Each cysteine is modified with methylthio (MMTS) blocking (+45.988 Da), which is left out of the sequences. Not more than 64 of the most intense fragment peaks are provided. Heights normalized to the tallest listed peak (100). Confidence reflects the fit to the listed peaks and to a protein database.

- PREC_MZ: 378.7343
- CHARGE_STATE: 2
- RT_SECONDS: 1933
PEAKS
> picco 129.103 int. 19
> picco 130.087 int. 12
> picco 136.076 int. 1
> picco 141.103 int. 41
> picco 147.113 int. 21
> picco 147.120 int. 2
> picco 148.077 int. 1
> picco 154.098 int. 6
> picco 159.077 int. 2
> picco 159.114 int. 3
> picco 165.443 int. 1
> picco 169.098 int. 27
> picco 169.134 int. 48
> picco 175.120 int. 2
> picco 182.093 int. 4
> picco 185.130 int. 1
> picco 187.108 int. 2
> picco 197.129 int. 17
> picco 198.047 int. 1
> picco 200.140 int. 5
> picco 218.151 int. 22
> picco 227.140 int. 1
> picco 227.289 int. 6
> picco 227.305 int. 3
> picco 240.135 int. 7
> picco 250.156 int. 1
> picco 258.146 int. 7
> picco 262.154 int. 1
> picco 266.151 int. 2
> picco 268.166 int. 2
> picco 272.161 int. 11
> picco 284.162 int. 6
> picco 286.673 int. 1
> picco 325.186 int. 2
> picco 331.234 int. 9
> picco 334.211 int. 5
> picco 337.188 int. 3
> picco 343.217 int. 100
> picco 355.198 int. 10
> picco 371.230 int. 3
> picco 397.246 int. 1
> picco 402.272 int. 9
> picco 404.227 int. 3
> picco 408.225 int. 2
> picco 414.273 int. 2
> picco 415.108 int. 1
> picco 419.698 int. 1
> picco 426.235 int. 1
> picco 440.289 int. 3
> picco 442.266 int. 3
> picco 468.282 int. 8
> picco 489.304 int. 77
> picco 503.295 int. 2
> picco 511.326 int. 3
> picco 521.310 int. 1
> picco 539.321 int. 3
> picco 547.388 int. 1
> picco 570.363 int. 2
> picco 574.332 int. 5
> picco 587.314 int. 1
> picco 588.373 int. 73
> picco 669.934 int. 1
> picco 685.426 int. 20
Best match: APVSALAK, 99%
Elemental formula: C34H61N9O10
Theoretical neutral mass: 755.4541 Da
Error: -0.1 ppm
Intensity explained: 91%
Bond coverage: 7 of 7
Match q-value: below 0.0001
Measured neutral mass: 755.454 Da
Order not fixed by the main ion series: none
Peaks accounted for:
- y1 +K, 147.113
- y2 +A, 218.151
- y3 +L, 331.234
- y4 +A, 402.272
- y5 +S, 489.304
- y6 +V, 588.373
- y7 +P, 685.426
- y7^2, 343.217
- b2 +AP, 169.098
- b3 +V, 268.166
- b4 +S, 355.198
- b5 +A, 426.235
- b6 +L, 539.321
- y1-18, 129.103
- y1-17, 130.087
- y2-18, 200.140
- y6-18, 570.363
- y7-18^2, 334.211
- b3-18, 250.156
- b4-18, 337.188
- b5-18, 408.225
- b6-18, 521.310
- a2, 141.103
- a6, 511.326
- SA internal, 159.077
- VS-28 internal, 159.114
- PV-28 internal, 169.134
- AL internal, 185.130
- VS internal, 187.108
- PV internal, 197.129
- VSA-18 internal, 240.135
- VSA internal, 258.146
- PVS-18 internal, 266.151
- SAL internal, 272.161
- PVS internal, 284.162
- VSAL internal, 371.230
- PVSAL internal, 468.282

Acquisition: The sample material stems from Arabidopsis thaliana. Sample conditions: strain: Col-0; material: seedlings, 7-day-old; extract: streptavidin pull-down of biotinylated proteins, on-bead trypsin digest. The peptides result from digestion with trypsin. Instrument = Orbitrap Exploris 480; fragmentation = HCD.